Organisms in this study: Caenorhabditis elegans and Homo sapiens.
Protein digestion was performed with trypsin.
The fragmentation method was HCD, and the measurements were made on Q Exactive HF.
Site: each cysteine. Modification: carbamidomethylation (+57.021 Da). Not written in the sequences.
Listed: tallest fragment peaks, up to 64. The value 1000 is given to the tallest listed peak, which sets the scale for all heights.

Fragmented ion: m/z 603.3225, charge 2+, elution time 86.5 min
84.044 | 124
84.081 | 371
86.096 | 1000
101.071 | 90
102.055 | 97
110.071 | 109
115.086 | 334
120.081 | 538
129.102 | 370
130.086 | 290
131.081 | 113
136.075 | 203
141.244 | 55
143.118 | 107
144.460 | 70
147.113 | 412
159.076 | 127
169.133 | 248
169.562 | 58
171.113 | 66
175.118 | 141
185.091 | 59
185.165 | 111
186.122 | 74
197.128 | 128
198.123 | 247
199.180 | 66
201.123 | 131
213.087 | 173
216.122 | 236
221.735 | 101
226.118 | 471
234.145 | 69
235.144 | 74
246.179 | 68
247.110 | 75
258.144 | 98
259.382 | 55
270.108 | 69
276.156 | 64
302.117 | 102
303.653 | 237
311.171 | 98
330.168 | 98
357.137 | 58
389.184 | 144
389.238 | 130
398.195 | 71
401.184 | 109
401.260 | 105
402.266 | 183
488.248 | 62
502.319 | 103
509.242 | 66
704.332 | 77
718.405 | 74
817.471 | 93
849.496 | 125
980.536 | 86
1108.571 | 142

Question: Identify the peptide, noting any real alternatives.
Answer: PQYVSEILEK (prob. 0.99)

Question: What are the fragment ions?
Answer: 84.04 = imm. E-H2O | 84.08 = imm. K-NH3 | 86.10 = imm. L/I | 101.07 = imm. Q | 102.06 = imm. E | 129.10 = y1-H2O | 130.09 = y1-NH3 | 136.08 = imm. Y | 147.11 = y1 | 198.12 = a2 | 226.12 = b2 | 258.14 = y2-H2O | 276.16 = y2 | 330.17 = internal SEI | 389.18 = b3 | 389.24 = y3 | 488.25 = b4 | 502.32 = y4 | 704.33 = b6 | 718.41 = y6 | 817.47 = y7 | 980.54 = y8 | 1108.57 = y9

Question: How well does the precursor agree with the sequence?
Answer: Theory gives m/z 603.3243; the error is then -2.9 ppm.

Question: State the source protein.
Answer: Leucine-rich PPR motif-containing protein, mitochondrial (LRPPRC, P42704, Homo sapiens), residues 318 to 327.

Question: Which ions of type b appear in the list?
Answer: b2, b3, b4 and b6.

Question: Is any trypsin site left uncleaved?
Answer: No, none.